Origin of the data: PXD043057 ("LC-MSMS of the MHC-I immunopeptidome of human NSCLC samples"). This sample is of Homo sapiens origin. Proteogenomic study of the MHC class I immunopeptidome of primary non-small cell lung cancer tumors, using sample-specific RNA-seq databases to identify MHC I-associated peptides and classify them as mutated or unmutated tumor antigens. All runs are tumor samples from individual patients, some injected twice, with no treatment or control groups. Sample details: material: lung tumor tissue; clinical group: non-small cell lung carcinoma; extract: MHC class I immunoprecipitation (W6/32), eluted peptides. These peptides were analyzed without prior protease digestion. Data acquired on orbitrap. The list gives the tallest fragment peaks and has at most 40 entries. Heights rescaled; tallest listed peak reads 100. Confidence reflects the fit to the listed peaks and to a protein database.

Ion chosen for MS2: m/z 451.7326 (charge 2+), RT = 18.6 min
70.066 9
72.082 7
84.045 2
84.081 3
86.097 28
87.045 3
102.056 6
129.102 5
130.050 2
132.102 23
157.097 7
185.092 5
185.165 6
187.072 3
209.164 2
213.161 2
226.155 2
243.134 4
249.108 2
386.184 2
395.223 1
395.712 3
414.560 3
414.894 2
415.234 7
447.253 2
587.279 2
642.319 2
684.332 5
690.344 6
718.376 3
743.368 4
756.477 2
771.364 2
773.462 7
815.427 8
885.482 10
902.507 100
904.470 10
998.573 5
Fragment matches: {"y1": 132.102, "y7": 718.376, "y8": 815.427, "b2": 185.092, "b7": 642.319, "b8": 771.364, "b8^2": 386.184, "y2-H2O": 243.134, "a2": 157.097, "a8": 743.368, "immonium P": 70.066, "immonium E-H2O": 84.045, "immonium K-NH3": 84.081, "immonium L/I": 86.097, "immonium E": 102.056}
Potential peptides:
1. SPKQGSGEI: weak
2. SPNSKQEL: very weak
Measured neutral mass: 901.451 Da